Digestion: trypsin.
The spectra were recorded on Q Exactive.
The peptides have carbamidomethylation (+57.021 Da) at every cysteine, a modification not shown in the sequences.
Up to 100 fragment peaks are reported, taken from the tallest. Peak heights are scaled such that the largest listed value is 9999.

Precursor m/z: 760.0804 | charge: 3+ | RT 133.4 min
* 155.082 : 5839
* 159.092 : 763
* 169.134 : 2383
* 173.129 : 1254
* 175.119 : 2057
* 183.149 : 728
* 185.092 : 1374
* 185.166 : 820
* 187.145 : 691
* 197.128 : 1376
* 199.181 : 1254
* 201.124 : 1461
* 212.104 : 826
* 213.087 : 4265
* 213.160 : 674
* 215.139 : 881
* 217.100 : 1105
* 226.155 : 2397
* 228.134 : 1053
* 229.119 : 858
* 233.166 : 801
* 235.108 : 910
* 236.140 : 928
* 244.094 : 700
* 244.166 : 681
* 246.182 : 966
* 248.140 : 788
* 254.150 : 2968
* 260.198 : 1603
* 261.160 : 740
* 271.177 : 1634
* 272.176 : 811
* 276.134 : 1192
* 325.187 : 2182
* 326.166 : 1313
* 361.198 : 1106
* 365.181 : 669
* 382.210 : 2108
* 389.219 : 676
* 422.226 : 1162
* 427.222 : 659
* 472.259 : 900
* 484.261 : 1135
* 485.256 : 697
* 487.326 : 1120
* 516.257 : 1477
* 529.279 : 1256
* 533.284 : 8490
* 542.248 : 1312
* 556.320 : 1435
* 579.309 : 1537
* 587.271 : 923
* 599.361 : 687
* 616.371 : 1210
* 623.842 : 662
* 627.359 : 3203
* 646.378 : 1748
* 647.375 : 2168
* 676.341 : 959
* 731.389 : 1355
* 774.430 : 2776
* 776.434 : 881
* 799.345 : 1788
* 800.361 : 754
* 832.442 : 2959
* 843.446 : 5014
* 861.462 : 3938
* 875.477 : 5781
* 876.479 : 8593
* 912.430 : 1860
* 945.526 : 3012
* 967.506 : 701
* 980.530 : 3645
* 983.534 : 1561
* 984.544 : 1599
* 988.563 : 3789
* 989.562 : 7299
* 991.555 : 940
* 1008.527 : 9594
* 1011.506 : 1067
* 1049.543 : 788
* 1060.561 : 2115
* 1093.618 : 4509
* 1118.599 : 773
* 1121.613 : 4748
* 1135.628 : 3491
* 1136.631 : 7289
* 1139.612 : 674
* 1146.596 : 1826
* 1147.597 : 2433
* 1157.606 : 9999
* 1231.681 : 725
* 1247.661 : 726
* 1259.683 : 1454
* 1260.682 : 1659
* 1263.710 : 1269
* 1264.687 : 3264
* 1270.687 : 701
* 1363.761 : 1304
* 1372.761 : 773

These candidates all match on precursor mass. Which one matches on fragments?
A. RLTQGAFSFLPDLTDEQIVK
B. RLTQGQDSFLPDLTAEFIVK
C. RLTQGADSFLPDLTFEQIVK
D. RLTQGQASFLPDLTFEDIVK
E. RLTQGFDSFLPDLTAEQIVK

A - RLTQGAFSFLPDLTDEQIVK. The counts of b and y ions that match are 17 for A, 3 for B, 6 for C, 2 for D and 5 for E.

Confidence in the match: very high
Explained peaks:
mz,ion
244.17,y_4++
246.18,y_2
276.13,int(GAF)
422.23,b_8-H2O++
427.22,int(PDLT)
487.33,y_4
542.25,int(PDLTD)
556.32,b_5
579.31,y_10++
599.36,a_6
616.37,y_5
627.36,b_6
731.39,y_6
774.43,b_7
832.44,y_7
843.45,b_8-H2O
861.46,b_8
945.53,y_8
980.53,a_9
1008.53,b_9
1060.56,y_9
1093.62,a_10
1121.61,b_10
1139.61,prec++
1157.61,y_10
1270.69,y_11